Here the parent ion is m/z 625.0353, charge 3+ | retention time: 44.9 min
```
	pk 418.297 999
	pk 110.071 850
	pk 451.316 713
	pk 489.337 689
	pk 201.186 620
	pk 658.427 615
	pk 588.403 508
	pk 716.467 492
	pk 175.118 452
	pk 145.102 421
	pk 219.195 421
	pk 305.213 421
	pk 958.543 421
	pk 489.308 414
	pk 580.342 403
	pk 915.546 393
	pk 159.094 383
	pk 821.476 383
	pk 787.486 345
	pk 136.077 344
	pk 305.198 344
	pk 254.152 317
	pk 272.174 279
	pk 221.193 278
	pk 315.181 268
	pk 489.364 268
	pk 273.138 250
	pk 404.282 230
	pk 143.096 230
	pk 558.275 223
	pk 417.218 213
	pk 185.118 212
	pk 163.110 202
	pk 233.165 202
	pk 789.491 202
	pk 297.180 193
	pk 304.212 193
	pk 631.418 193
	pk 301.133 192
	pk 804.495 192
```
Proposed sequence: (+304.21)-IAVAGAQHYLSAVLR
How sure: 99%
Calculated monoisotopic mass: 1872.0888 Da | Precursor error: -2.5 ppm | Share of listed intensity explained: 46% | Cleavages seen: 9 of 14 | Measured neutral mass: 1872.084 Da
Identified fragments: 110.071 -> imm H | 136.077 -> imm Y | 175.118 -> y1+ | 305.213 -> whole tag | 418.297 -> b1+ | 489.337 -> b2+ | 588.403 -> b3+ | 658.427 -> y6+ | 716.467 -> b5+ | 787.486 -> b6+ | 821.476 -> y7+ | 915.546 -> b7+ | 958.543 -> y8+

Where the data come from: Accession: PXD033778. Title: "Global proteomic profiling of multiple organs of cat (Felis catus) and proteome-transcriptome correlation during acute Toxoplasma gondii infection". Sampled organism(s): Felis catus. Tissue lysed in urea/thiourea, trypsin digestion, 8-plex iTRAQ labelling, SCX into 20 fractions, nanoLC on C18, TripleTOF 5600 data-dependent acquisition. Recorded for this sample: time: 7 days post-infection. The digest was prepared with trypsin. Mass spectrometer used: TripleTOF 5600.